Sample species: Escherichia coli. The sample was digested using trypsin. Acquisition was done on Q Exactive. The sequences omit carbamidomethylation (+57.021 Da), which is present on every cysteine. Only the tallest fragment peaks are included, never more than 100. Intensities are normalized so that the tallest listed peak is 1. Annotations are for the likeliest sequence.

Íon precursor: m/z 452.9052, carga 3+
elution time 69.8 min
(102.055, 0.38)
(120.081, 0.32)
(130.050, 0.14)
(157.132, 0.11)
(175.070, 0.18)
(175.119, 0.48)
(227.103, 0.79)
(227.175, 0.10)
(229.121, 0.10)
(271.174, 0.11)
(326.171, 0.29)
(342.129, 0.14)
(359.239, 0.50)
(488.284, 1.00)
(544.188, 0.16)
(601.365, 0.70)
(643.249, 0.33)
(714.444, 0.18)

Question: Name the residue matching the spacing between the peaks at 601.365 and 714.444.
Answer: Gap 113.079: leucine or isoleucine (L/I), residue mass 113.084.

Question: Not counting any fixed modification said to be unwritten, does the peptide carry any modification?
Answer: Modifications to report: none.

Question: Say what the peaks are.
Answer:
175.119: y1 +R
359.239: y3 +AI
488.284: y4 +E
601.365: y5 +L
714.444: y6 +L
544.188: b5
643.249: b6 +V
271.174: y2-NH3
175.070: a2
227.103: int PE
227.175: int LL
326.171: int PEV
342.129: int DPE
102.055: Imm-E

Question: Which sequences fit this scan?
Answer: DSDPEVLLEAIR (prob. 99%)

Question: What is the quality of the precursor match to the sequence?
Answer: We calculate m/z 452.9050, so the error is +0.4 ppm.

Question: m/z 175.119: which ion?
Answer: The peak at m/z 175.119 comes from y1, that is, the last residue (R), charge 1+.